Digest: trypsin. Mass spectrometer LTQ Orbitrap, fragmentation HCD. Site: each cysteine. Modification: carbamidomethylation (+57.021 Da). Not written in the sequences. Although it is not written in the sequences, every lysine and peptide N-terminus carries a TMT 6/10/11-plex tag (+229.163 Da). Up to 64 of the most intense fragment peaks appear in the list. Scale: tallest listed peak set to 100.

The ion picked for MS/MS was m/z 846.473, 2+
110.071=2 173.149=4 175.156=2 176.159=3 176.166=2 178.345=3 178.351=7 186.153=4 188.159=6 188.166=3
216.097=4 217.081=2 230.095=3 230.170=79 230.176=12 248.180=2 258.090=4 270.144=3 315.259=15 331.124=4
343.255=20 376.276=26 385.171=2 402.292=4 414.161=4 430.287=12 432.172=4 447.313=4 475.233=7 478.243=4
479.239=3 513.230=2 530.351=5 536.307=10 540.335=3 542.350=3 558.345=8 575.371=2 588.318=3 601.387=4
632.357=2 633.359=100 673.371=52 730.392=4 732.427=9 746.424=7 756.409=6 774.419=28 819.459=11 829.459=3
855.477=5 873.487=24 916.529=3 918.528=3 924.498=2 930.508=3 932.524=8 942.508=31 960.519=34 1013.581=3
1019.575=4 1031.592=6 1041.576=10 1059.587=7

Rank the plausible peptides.
LSQDTVSVPCK
Assignment confidence: firm

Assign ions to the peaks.
633.359,y3
230.170,whole tag
673.371,b4
960.519,b7
942.508,b7-18
774.419,b5
376.276,y1
873.487,b6
343.255,b1
315.259,a1
430.287,b2
819.459,y5
1041.576,b8-18
536.307,y2
732.427,y4
932.524,a7
558.345,b3
1059.587,b8
746.424,a5
1031.592,a8
756.409,b5-18
530.351,a3
855.477,b6-18
331.124,int SQD
216.097,int SQ
1019.575,y7
258.090,int PC
432.172,int SQDT
402.292,a2
918.528,y6
540.335,b3-18
230.095,int PC-28
217.081,int DT

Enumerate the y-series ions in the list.
y1, y2, y3, y4, y5, y6 and y7.